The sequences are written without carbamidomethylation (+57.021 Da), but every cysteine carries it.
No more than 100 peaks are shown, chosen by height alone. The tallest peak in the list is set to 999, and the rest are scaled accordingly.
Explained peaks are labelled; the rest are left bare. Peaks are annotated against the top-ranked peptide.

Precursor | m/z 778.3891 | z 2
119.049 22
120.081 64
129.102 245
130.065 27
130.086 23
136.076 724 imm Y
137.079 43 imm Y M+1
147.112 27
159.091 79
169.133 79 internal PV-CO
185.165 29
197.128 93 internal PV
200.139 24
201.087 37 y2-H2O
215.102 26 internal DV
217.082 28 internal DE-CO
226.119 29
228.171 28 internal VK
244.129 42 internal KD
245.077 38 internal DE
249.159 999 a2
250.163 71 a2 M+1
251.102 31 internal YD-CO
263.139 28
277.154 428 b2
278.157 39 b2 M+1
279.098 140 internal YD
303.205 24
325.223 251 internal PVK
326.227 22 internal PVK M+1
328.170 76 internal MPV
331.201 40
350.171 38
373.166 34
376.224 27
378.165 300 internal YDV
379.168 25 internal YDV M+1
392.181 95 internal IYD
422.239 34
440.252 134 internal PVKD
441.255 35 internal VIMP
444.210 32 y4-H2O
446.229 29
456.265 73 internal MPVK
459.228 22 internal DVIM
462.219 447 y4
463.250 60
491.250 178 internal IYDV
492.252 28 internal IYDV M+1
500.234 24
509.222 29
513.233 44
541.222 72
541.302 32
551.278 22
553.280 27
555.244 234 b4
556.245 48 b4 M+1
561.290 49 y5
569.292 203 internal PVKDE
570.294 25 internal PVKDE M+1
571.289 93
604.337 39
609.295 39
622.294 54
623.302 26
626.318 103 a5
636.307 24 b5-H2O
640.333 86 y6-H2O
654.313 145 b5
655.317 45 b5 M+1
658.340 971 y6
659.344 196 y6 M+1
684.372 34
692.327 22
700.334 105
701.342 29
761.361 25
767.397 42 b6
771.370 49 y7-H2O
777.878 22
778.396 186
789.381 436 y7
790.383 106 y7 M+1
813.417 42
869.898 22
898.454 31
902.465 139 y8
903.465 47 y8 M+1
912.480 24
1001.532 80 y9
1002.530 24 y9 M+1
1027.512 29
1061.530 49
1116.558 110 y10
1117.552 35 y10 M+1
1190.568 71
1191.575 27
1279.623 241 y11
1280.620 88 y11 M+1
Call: YIYDVIMPVKDEA
Chance of being right: 99%
Runners-up: none in contention
Intensity explained: 79% | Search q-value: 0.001 | Source protein: alpha-L-rhamnosidase (PBR_1225, D8DV25) | Residues: 897-909 | Protein's organism: Segatella baroniae | Measured neutral mass: 1554.764 Da | Residues the ladder does not order: Y1-I2, K10-A13

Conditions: The biological source of the sample is Segatella baroniae B14. Sample details: strain: B14; material: cells; medium: M2-B. The digest was prepared with trypsin. Spectra from Q Exactive HF, fragmentation method HCD.